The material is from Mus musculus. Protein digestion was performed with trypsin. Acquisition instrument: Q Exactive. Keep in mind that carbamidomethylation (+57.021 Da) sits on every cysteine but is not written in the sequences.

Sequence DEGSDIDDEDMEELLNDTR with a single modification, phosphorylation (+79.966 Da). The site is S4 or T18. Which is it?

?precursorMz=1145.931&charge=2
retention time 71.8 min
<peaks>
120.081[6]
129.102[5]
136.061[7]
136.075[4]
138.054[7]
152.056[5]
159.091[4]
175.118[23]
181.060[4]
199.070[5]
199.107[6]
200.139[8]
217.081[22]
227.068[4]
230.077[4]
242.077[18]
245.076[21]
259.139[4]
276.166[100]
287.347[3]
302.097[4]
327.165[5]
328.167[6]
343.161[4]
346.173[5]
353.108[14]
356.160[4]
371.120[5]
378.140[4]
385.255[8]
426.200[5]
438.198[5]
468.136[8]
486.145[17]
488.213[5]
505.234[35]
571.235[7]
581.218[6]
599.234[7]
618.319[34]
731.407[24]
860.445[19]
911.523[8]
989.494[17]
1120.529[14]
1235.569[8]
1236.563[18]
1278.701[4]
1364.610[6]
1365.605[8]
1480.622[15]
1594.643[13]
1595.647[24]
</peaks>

Ion(s) y2 at 276.166, y4 at 505.234 and y5 at 618.319: match for S4, no match for T18. S4 carries the modification: DEGS(+79.97)DIDDEDMEELLNDTR.

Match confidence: very strong
Ions assigned: 175.118 (y1); 217.081 (a2); 227.068 (b2-18); 230.077 (internal ND); 245.076 (b2); 259.139 (y2-17); 276.166 (y2); 302.097 (b3); 343.161 (internal LND); 371.120 (b4-98); 486.145 (b5-98); 488.213 (y4-17); 505.234 (y4); 599.234 (b6-98); 618.319 (y5); 731.407 (y6); 860.445 (y7); 989.494 (y8); 1120.529 (y9); 1364.610 (y11); 1365.605 (y11+i); 1594.643 (y13); 1595.647 (y13+i)